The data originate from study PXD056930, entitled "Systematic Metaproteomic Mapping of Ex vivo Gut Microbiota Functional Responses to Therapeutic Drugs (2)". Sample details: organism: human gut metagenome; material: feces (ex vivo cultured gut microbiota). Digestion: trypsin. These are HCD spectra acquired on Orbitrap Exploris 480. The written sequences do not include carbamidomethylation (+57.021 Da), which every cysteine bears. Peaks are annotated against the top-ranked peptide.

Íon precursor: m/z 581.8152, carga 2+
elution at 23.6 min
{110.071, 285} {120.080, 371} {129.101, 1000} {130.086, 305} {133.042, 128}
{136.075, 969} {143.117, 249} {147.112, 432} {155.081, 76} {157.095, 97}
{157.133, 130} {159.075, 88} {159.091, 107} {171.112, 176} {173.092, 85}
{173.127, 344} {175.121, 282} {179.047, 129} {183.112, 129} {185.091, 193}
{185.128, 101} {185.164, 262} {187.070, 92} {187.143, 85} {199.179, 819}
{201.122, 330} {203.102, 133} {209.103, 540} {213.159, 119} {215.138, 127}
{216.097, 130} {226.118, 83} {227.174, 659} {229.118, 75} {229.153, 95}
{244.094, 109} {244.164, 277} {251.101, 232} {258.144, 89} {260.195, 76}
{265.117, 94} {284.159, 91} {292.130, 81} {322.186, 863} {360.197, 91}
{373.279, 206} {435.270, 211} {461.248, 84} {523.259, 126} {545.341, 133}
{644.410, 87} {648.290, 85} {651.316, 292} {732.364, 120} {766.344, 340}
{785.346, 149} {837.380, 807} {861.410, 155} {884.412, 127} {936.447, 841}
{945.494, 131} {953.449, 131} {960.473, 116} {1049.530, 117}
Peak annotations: 175.12 y1, 360.20 y3, 523.26 y4, 651.32 y5, 766.34 y6, 837.38 y7, 936.45 y8, 1049.53 y9, 227.17 b2, 199.18 a2, 136.08 imm Y
Hits: {"LLVADQYGQR": "99%"}
Modifications: none; Precursor mass error: +1.4 ppm; Explained intensity: 35%; Bonds covered: 8 of 9; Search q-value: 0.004; Measured neutral mass: 1161.616 Da; Order taken from the database: G8-Q9